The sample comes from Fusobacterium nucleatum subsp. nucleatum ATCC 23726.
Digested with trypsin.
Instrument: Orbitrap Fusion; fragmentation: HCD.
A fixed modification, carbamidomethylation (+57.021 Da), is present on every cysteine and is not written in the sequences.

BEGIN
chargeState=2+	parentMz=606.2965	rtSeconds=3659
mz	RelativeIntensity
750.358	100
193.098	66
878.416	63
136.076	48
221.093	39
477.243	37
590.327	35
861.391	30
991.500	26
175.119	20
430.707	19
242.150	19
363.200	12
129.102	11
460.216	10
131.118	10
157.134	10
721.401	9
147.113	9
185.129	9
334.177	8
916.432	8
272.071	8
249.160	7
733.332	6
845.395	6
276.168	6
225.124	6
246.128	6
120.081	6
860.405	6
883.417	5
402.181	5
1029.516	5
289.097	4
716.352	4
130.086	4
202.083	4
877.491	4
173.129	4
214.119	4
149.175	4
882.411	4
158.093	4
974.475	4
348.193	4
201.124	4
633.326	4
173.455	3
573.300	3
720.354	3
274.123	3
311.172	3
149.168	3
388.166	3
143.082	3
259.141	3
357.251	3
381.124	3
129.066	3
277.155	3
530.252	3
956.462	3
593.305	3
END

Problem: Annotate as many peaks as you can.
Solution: y1 +R (175.119), y2 +T (276.168), y3 +S (363.200), y4 +N (477.243), y5 +I (590.327), y6 +C (750.358), y7 +Q (878.416), y8 +L (991.500), b2 +GY (221.093), b3 +L (334.177), y1-NH3 (158.093), y2-NH3 (259.141), y4-NH3 (460.216), y5-NH3 (573.300), y6-NH3 (733.332), y7-H2O (860.405), y7-NH3 (861.391), y7-H2O²⁺ (430.707), y8-NH3 (974.475), a2 (193.098), int(NS) (202.083), int(LQ) (242.150), int(CI-CO) (246.128), int(YL-CO) (249.160), int(CI) (274.123), int(YL) (277.155), int(QC) (289.097), int(CIN) (388.166), int(LQC) (402.181), immonium Y (136.076)

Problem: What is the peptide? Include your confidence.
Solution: GYLQCINSTR
Reliability: 99%

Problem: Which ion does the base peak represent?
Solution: That's y6 at m/z 750.358, in other words the last 6 residues (CINSTR), charge 1+.